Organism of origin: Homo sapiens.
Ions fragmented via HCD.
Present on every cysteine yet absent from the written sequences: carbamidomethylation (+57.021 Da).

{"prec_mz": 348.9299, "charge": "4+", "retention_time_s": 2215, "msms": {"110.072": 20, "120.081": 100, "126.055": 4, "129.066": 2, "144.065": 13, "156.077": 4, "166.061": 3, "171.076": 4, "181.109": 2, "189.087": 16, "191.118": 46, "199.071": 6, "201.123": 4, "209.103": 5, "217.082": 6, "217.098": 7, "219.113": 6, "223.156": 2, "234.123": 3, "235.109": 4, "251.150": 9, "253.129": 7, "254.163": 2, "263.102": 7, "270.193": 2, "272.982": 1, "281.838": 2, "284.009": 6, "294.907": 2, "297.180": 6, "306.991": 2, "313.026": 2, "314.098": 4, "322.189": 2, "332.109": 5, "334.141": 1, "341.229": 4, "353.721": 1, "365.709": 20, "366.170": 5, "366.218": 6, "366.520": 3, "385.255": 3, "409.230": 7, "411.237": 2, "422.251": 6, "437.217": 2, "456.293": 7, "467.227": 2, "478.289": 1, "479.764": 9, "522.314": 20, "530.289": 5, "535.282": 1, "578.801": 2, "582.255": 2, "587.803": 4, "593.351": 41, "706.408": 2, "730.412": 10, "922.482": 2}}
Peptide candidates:
1. AFDTDIHALRPH (confidence 0.99)
Theoretical neutral mass: 1391.6946 Da
Share of listed intensity explained: 82%
Backbone bonds with an ion: 10 of 11
Source protein: Histidine ammonia-lyase (HAL, P42357)
Protein positions: 347-358
Order taken from the database: A1-F2
Assignments:
mz,ion
110.07,immonium H
120.08,immonium F
156.08,y1
181.11,int(HA-CO)
189.09,int(DT-CO)
191.12,a2
199.07,int(DT-H2O)
209.10,int(HA)
217.08,int(DT)
219.11,b2
223.16,int(IH-CO)
235.11,int(FD-CO)
251.15,int(IH)
253.13,y2
254.16,int(RP)
263.10,int(FD)
270.19,int(LR)
281.84,y7(3+)
297.18,y5(2+)
314.10,int(DTD-H2O)
322.19,int(IHA)
332.11,int(DTD)
334.14,b3
341.23,int(ALR)
365.71,y6(2+)
409.23,y3
422.25,y7(2+)
437.22,int(DIHA)
467.23,int(TDIH)
478.29,int(HALR)
479.76,y8(2+)
522.31,y4
530.29,y9(2+)
578.80,y10-H2O(2+)
587.80,y10(2+)
593.35,y5
730.41,y6